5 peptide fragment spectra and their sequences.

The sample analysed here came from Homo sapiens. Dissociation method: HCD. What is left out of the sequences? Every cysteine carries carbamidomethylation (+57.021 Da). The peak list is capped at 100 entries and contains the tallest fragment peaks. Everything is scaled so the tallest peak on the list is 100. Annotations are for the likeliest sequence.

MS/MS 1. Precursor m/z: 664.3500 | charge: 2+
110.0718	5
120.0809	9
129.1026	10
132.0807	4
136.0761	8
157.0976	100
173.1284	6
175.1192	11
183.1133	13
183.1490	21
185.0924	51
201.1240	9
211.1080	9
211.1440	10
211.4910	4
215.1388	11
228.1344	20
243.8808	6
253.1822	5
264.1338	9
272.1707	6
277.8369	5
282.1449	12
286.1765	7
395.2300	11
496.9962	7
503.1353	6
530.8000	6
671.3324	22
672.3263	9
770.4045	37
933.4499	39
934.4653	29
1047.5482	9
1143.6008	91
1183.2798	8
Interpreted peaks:
y1 +R 175.1192
y4 +YWF 671.3324
y5 +V 770.4045
y8 +PLY 1143.6008
b2 +SP 185.0924
b3 +P 282.1449
b4 +L 395.2300
b3-H2O 264.1338
a2 157.0976
PL-CO internal 183.1490
PL internal 211.1440
immonium F 120.0809
immonium Y 136.0761
Peptide: SPPLYVYWFR 99%

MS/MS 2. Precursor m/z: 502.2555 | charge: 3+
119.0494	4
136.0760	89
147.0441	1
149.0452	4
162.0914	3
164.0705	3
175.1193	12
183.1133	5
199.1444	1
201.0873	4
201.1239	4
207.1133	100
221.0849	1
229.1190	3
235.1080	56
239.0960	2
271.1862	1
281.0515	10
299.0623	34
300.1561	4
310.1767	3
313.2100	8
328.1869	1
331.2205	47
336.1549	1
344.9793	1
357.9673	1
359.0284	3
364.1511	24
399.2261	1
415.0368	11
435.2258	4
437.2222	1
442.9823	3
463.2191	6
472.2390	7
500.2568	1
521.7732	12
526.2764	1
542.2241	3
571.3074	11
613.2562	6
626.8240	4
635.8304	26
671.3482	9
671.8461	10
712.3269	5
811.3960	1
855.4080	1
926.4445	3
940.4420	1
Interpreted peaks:
y1 +R 175.1193
y2 +R 331.2205
y8^2+ 472.2390
y9^2+ +V 521.7732
y10^2+ +V 571.3074
y11^2+ +E 635.8304
y12^2+ +A 671.3482
b2 +YA 235.1080
b3 +E 364.1511
b4 +V 463.2191
y2-H2O 313.2100
y4-NH3 526.2764
y7-NH3 855.4080
y8-NH3 926.4445
y11-H2O^2+ 626.8240
a2 207.1133
a3 336.1549
a4 435.2258
VV internal 199.1444
AE internal 201.0873
EV-CO internal 201.1239
EV internal 229.1190
AEV internal 300.1561
EVV-H2O internal 310.1767
EVV internal 328.1869
AEVV internal 399.2261
immonium Y 136.0760
y12^2+ 13C 671.8461
Peptide: YAEVVATNNPDRR 99%

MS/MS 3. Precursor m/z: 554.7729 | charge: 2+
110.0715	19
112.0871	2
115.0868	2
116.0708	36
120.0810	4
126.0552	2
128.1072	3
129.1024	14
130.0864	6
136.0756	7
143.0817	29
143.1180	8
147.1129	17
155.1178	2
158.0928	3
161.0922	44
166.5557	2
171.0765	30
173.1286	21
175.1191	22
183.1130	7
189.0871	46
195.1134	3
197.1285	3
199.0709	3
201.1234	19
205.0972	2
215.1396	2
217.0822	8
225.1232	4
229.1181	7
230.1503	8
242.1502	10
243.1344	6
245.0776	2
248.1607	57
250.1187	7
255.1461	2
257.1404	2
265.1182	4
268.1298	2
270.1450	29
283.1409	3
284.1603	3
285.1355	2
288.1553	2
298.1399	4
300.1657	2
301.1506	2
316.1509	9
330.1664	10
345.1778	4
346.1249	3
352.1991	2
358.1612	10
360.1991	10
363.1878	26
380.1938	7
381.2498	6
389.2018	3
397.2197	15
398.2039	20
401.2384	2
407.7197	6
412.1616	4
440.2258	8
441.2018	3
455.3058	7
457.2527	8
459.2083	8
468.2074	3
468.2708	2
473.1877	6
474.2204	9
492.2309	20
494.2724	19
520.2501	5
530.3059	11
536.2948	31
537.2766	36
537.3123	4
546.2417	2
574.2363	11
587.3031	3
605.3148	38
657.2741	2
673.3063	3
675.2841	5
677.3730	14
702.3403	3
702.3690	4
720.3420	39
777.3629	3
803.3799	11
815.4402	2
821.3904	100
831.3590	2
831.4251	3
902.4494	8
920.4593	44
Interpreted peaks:
y1 +K 147.1129
y2 +T 248.1607
y3 +D 363.1878
y4 +E 492.2309
y5 +L 605.3148
y6 +D 720.3420
y7 +T 821.3904
y8 +V 920.4593
b2 +ST 189.0871
b3 +V 288.1553
b4 +T 389.2018
y1-H2O 129.1024
y1-NH3 130.0864
y2-H2O 230.1503
y3-H2O 345.1778
y4-H2O 474.2204
y5-H2O 587.3031
y7-H2O 803.3799
y8-H2O 902.4494
b2-H2O 171.0765
b3-H2O 270.1450
a2 161.0922
TV-CO internal 173.1286
TV-H2O internal 183.1130
TD-H2O internal 199.0709
TV internal 201.1234
LE-CO internal 215.1396
TD internal 217.0822
LE-H2O internal 225.1232
DL internal 229.1181
LE internal 243.1344
ED internal 245.0776
VTD-H2O internal 298.1399
VTD internal 316.1509
TDL internal 330.1664
EDT internal 346.1249
DLE internal 358.1612
TDLE internal 459.2083
DLED internal 473.1877
Peptide: STVTDLEDTK 99%

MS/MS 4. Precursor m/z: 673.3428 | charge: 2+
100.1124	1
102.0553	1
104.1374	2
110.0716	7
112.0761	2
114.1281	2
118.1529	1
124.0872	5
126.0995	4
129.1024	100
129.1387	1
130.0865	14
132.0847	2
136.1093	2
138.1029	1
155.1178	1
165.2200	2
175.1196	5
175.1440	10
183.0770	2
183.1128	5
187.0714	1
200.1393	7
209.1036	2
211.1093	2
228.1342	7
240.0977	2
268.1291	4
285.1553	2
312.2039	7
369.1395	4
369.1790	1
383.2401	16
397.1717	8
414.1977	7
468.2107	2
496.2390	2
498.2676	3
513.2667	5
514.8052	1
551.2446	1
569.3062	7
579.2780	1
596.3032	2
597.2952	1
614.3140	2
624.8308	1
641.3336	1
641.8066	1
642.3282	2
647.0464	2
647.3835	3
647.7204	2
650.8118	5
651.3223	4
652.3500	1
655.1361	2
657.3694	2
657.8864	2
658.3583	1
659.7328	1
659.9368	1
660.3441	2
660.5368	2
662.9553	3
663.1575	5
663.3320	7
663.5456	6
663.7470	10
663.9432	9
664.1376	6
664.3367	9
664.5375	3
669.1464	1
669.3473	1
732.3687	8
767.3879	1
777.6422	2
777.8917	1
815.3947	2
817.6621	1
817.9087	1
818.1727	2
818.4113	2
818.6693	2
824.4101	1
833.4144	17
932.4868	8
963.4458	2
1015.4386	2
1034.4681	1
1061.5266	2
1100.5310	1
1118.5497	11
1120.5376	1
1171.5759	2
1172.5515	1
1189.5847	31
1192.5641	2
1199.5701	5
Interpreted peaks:
y1 +R 175.1196
y6 833.4144
y7 +V 932.4868
y8 +E 1061.5266
y9 +G 1118.5497
y10 +A 1189.5847
b10 1171.5759
y6-H2O 815.3947
y9-H2O 1100.5310
y10-NH3 1172.5515
prec-H2O^2+ 664.3367
immonium E 102.0553
immonium H 110.0716
Peptide: RAGEVYDRSHR 99%

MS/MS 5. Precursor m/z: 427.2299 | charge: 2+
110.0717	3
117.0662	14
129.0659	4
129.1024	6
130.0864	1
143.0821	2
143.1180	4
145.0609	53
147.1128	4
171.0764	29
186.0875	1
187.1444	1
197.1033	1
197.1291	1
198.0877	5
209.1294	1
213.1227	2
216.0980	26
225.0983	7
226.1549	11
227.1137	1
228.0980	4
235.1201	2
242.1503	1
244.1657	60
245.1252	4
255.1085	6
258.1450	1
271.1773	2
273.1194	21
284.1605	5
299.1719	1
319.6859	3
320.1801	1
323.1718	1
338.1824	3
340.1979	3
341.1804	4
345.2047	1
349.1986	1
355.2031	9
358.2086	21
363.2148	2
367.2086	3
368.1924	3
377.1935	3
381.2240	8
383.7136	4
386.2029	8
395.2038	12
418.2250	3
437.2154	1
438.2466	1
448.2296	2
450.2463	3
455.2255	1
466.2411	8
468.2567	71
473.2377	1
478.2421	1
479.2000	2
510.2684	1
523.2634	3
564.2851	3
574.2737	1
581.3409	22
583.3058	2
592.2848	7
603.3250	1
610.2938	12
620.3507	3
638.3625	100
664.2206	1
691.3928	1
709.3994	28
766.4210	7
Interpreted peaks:
y1 +K 147.1128
y2 +P 244.1657
y3 +H 381.2240
y4 +S 468.2567
y5 +I 581.3409
y6 +G 638.3625
y6^2+ 319.6859
y7 +A 709.3994
y7^2+ 355.2031
y8 +G 766.4210
y8^2+ 383.7136
b2 +SG 145.0609
b3 +A 216.0980
b4 +G 273.1194
b5 +I 386.2029
b6 +S 473.2377
b7 +H 610.2938
y1-H2O 129.1024
y1-NH3 130.0864
y2-H2O 226.1549
y3-H2O 363.2148
y4-H2O 450.2463
y6-H2O 620.3507
y7-H2O 691.3928
b3-H2O 198.0877
b4-H2O 255.1085
b5-H2O 368.1924
b6-H2O 455.2255
b7-H2O 592.2848
a2 117.0662
a4 245.1252
a5 358.2086
prec-H2O^2+ 418.2250
GA internal 129.0659
GAG internal 186.0875
SH-CO internal 197.1033
SH internal 225.0983
HP internal 235.1201
AGI internal 242.1503
GIS internal 258.1450
GAGI internal 299.1719
ISH internal 338.1824
GISH internal 395.2038
immonium H 110.0717
Peptide: SGAGISHPK 99%